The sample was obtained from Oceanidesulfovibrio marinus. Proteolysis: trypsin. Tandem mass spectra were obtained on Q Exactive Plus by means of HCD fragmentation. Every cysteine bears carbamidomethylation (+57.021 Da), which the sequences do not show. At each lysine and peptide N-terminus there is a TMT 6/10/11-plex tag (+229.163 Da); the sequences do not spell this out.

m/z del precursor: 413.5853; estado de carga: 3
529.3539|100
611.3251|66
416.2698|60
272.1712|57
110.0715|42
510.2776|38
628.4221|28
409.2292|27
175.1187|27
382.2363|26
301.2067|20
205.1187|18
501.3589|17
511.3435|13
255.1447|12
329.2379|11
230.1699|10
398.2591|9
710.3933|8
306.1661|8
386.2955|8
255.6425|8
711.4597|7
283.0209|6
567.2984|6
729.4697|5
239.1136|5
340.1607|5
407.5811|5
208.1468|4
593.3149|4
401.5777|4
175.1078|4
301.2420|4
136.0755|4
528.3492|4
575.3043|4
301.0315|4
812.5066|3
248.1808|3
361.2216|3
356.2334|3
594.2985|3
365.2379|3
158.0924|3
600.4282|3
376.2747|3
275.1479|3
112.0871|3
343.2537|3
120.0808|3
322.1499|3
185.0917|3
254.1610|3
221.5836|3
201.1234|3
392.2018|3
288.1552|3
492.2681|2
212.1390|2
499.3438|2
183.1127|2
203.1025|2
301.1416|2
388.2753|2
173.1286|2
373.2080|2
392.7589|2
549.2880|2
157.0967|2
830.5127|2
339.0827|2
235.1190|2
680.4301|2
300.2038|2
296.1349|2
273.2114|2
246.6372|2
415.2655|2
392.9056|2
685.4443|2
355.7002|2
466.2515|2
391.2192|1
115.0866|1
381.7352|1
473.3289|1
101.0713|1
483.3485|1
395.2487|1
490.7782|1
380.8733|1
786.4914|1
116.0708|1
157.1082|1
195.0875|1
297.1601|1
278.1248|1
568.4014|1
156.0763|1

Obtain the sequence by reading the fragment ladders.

Precursor m/z 413.5853 at 3+ works out to 1237.734 Da neutral mass.

y fragments, read from the C-terminus, starting with one water and one proton (19.018):
y1 175.1187: +156.1009 = R
y2 272.1712: +97.0525 = P
y3 409.2292: +137.0580 = H
y4 510.2776: +101.0484 = T
y5 611.3251: +101.0475 = T
y6 710.3933: +99.0682 = V
From the final y ion to the full peptide (MH+): 528.35 = an unread stretch

b ions, from the N-terminus, starting at a proton (1.007):
b1 329.2379: +328.2306 = V with the terminal +229.16
b2 416.2698: +87.0319 = S
b3 529.3539: +113.0841 = L/I
b4 628.4221: +99.0682 = V
b5 729.4697: +101.0476 = T
b6 830.5127: +101.0430 = T
Subtracting water and the last b ion from MH+: 390.22 = an unread stretch

Record: peptide VSLVTTHPR, matched; mass 1237.735 Da, calculated. The mass differences alone cannot distinguish L from I.

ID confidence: 99%
Ion assignments: 110.0715 [imm H], 112.0871 [imm R-NH3], 157.1082 [y1-H2O+], 158.0924 [y1-NH3+], 173.1286 [internal-SL-CO], 175.1078 [internal-TT-CO], 175.1187 [y1+], 183.1127 [internal-SL-H2O], 185.0917 [internal-TT-H2O], 201.1234 [internal-SL], 203.1025 [internal-TT], 205.1187 [y3++], 230.1699 [tag ion], 235.1190 [internal-HP], 239.1136 [internal-TH], 246.6372 [y4-H2O++], 254.1610 [y2-H2O+], 255.1447 [y2-NH3+], 255.6425 [y4++], 272.1712 [y2+], 297.1601 [y5-H2O++], 301.2420 [a1+], 306.1661 [y5++], 322.1499 [internal-TTH-H2O], 329.2379 [b1+], 340.1607 [internal-TTH], 355.7002 [y6++], 388.2753 [a2+], 391.2192 [y3-H2O+], 392.2018 [y3-NH3+], 398.2591 [b2-H2O+], 407.5811 [parent-H2O+++], 409.2292 [y3+], 416.2698 [b2+], 492.2681 [y4-H2O+], 501.3589 [a3+], 510.2776 [y4+], 511.3435 [b3-H2O+], 529.3539 [b3+], 593.3149 [y5-H2O+], 594.2985 [y5-NH3+], 600.4282 [a4+], 611.3251 [y5+], 628.4221 [b4+], 710.3933 [y6+], 711.4597 [b5-H2O+], 729.4697 [b5+], 812.5066 [b6-H2O+], 830.5127 [b6+]